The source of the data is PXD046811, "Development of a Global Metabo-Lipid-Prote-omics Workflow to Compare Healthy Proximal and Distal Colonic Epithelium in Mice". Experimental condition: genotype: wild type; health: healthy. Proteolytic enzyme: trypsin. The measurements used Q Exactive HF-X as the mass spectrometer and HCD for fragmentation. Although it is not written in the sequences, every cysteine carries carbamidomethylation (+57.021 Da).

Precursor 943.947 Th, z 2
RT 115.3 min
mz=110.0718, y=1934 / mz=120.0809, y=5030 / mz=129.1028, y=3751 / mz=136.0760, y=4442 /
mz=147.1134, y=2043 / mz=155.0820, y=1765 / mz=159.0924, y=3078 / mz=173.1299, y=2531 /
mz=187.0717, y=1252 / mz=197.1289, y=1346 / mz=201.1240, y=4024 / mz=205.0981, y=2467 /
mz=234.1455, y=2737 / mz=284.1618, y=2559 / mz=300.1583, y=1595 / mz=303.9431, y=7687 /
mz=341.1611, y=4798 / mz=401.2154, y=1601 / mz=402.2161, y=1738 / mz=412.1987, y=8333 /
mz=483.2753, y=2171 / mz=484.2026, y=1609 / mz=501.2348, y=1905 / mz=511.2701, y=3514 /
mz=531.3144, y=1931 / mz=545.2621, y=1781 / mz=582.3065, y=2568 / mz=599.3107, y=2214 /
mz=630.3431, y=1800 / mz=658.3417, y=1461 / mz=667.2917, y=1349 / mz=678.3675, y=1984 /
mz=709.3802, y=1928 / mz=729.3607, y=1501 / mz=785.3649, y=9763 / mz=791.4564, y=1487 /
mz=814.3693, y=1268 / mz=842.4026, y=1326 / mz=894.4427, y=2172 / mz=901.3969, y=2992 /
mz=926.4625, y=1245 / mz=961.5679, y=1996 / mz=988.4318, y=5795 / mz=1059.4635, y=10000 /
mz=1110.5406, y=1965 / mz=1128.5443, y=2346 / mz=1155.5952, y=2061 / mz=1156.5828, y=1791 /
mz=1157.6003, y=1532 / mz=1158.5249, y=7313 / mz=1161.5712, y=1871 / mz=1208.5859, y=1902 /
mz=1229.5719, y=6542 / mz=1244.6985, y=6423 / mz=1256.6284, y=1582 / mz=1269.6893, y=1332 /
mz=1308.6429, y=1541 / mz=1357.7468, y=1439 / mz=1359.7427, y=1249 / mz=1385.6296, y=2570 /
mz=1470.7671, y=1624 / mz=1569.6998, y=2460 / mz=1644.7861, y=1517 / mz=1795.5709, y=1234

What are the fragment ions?
mz,ion
147.1134,y1+
234.1455,y2+
667.2917,y6+
814.3693,y7+
901.3969,y8+
988.4318,y9+
1059.4635,y10+
1158.5249,y11+
1229.5719,y12+
785.3649,y15++
205.0981,b2+
658.3417,b6+
129.1028,y1-H2O+
630.3431,a6+
341.1611,int. PGW
412.1987,int. PGWA
511.2701,int. PGWAV
582.3065,int. PGWAVA
120.0809,F immonium
159.0924,W immonium

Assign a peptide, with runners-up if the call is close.
FGLPGWAVASSFGNMMSK (prob. 99%)

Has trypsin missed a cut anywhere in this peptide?
No missed sites.

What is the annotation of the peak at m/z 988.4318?
m/z 988.4318, ion y9+, the last 9 residues (SSFGNMMSK), charge 1+.

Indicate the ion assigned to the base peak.
It is y10+ at m/z 1059.4635: the last 10 residues (ASSFGNMMSK), charge 1+.